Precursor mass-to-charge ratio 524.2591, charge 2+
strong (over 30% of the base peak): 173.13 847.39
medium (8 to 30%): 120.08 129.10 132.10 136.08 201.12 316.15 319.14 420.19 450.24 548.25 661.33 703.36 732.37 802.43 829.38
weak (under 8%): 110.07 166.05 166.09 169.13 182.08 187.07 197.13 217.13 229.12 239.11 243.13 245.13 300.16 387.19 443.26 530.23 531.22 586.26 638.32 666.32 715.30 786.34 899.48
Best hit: SLDALQTHY
Chance of being right: 0.99
Also possible: none
Mods: none
Molecular formula: C46H70N12O16
Bond coverage: 7 of 8
Protein: Golgin subfamily A member 3 (GOLGA3, Q08378)
Taxon: Homo sapiens
Precursor neutral mass: 1046.504 Da
Stretches of unproven order: S1-L2
Assigned peaks:
| m/z | ion |
|---|---|
| 110.07 | imm. H |
| 136.08 | imm. Y |
| 173.13 | a(2) |
| 182.08 | y(1) |
| 187.07 | int DA |
| 201.12 | b(2) |
| 229.12 | int LD |
| 239.11 | int TH |
| 300.16 | int LDA |
| 316.15 | b(3) |
| 319.14 | y(2) |
| 387.19 | b(4) |
| 420.19 | y(3) |
| 530.23 | y(4)-H2O |
| 531.22 | y(4)-NH3 |
| 548.25 | y(4) |
| 661.33 | y(5) |
| 732.37 | y(6) |
| 829.38 | y(7)-H2O |
| 847.39 | y(7) |

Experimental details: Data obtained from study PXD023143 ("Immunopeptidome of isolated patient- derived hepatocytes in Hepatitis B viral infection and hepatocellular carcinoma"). This one is from Homo sapiens. Experimental condition: extract: HLA-I bound peptides (immunoprecipitation). The experiment did not involve protease digestion of the sample. Instrument: Orbitrap Fusion Lumos, HCD.